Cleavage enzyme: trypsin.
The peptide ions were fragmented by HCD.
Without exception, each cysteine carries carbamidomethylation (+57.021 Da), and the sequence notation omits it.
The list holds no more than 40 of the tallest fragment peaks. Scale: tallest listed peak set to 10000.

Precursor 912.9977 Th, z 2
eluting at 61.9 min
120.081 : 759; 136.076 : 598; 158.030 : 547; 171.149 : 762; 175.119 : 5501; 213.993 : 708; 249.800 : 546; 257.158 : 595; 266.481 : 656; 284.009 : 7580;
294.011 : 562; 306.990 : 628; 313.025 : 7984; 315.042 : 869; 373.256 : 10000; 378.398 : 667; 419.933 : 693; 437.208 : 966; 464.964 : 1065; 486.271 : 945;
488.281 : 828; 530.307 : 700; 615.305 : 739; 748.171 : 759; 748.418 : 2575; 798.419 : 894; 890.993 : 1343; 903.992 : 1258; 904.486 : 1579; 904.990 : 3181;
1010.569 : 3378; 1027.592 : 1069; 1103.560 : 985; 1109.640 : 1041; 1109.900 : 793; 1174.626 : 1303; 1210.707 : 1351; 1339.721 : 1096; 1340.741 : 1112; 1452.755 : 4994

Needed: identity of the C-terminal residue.
The residue is arginine (R).

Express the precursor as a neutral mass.
1823.981 Da, which is the difference m/z − 1.00728 multiplied by 2.

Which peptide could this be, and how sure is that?
1) LSERETVVIFYDVVR [very high, 99%]

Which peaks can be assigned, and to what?
- imm(F), 120.081
- imm(Y), 136.076
- y1, 175.119
- y2-NH3, 257.158
- y3, 373.256
- b4, 486.271
- y4, 488.281
- b5, 615.305
- y12^2, 748.418
- y6, 798.419
- parent-H2O^2, 903.992
- parent-NH3^2, 904.486
- parent-NH3^2 iso1, 904.990
- y8, 1010.569
- b9, 1027.592
- y9, 1109.640
- b10, 1174.626
- y10, 1210.707
- y11, 1339.721
- b12, 1452.755

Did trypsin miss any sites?
Yes, 1: after R4.

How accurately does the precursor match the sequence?
The theoretical m/z is 912.9964, which gives an error of +1.5 ppm.